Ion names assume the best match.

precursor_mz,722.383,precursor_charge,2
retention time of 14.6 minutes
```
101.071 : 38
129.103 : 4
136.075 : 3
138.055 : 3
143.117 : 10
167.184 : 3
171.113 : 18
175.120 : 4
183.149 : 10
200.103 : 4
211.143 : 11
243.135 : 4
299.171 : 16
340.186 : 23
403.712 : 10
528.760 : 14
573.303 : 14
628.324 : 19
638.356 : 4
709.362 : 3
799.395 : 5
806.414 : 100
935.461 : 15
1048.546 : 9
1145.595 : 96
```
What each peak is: 101.071 is immonium Q, 143.117 is a2, 171.113 is b2, 175.120 is y1, 183.149 is int PL-CO, 200.103 is int AQ, 211.143 is int PL, 243.135 is int LE, 299.171 is b3, 340.186 is int PLE, 403.712 is y8++, 573.303 is y11++, 628.324 is y12-H2O++, 638.356 is b6, 709.362 is y7, 806.414 is y8, 935.461 is y9, 1048.546 is y10, 1145.595 is y11
Best hit: VAQPLEPGPGPPER
Confidence: confident
Modified residues: none; Calculated mass: 1442.7518 Da; Explained intensity: 93%; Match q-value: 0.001; Protein's organism: Homo sapiens; Measured neutral mass: 1442.751 Da

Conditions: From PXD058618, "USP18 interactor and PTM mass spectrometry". Source species: Homo sapiens. Conditions of this sample: strain: HEK293T; material: cells (immunoprecipitate gel band); extract: anti-FLAG immunoprecipitation. The sample was digested using trypsin. Mass spectrometer: Q Exactive HF. Fragmentation method: HCD.